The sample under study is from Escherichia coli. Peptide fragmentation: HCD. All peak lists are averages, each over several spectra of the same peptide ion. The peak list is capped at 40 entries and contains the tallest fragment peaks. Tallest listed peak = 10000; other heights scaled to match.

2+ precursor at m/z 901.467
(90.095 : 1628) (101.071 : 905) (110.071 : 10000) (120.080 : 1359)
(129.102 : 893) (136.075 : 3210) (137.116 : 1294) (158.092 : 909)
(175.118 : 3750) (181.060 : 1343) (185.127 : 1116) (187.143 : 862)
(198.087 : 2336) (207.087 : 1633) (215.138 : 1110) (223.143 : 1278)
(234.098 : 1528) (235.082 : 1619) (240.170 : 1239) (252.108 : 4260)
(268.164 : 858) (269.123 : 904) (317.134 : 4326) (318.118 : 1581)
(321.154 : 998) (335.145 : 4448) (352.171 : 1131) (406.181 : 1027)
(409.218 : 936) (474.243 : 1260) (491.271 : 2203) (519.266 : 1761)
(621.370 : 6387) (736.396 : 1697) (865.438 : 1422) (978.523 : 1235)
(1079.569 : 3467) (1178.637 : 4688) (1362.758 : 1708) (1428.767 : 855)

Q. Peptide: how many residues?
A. Length: 15 residues.

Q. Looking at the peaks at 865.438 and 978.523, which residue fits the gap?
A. The peaks are 113.085 apart, matching leucine or isoleucine (L/I) with residue mass 113.084.

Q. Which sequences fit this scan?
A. HNM[Carbamidomethyl]ALVTIEDLVAYR, probability 99%

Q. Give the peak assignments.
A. y1 at 175.12; y3 at 409.22; y5 at 621.37; y6 at 736.40; y7 at 865.44; y8 at 978.52; y9 at 1079.57; y10 at 1178.64; y12 at 1362.76; b2 at 252.11; y1-17 at 158.09; y2-17 at 321.15; b2-18 at 234.10; b2-17 at 235.08; int(AL) at 185.13; int(TI-28) at 187.14; int(TI) at 215.14; H immonium at 110.07; Y immonium at 136.08

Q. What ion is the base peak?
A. That peak, m/z 110.071, is H immonium: the immonium ion of histidine.

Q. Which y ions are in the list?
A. y1, y3, y5, y6, y7, y8, y9, y10 and y12.

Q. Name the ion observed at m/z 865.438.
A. The peak at m/z 865.438 belongs to y7, i.e. the last 7 residues (EDLVAYR), charge 1+.

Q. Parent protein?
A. 3,4-dihydroxy-2-butanone 4-phosphate synthase (ribB, P0A7J0), residues 195 to 209.